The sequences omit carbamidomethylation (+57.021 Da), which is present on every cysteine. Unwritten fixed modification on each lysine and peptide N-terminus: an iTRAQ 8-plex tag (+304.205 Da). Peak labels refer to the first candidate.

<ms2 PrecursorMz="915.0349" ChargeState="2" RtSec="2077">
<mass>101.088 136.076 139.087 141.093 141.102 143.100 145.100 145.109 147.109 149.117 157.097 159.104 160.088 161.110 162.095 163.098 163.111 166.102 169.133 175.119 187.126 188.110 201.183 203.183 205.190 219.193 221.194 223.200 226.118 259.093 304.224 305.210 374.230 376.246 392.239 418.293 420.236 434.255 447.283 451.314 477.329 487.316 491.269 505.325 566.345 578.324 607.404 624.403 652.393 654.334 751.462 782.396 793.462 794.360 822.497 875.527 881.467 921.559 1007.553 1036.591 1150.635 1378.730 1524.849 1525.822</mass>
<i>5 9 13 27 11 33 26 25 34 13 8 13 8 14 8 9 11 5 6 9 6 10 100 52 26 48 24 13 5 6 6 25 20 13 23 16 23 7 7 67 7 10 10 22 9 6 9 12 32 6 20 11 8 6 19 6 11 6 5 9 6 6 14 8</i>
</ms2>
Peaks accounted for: y1 +K 451.314 | y2 +D 566.345 | y4 +NI 793.462 | y6 +VD 1007.553 | b1 +S 392.239 | b2 +L 505.325 | b3 +F 652.393 | b4 +V 751.462 | b5 +A 822.497 | b6 +V 921.559 | b7 +D 1036.591 | b8 +N 1150.635 | b10 +ID 1378.730 | b2-H2O 487.316 | a2 477.329 | a3 624.403 | tag ion 305.210
Ranking:
  SLFVAVDNIDK: 0.99
Modified residues: only the fixed ones; Molecular formula: C69[13C]14H137N19[15N]2O24; Monoisotopic mass: 1828.0556 Da; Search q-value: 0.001; Order taken from the database: none

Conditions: The sample under study is from Microcystis aeruginosa. Experimental condition: strain: FACHB-905; material: cells; medium: BG-11 with varied phosphorus; time: 7 days; mixed conditions: phosphorus 5.4 mg/L (2 replicates), 0.054 mg/L (3 replicates), 0 mg/L (3 replicates); fraction: SCX fraction 6. Digest: trypsin. Run on Q Exactive HF, fragmented with HCD.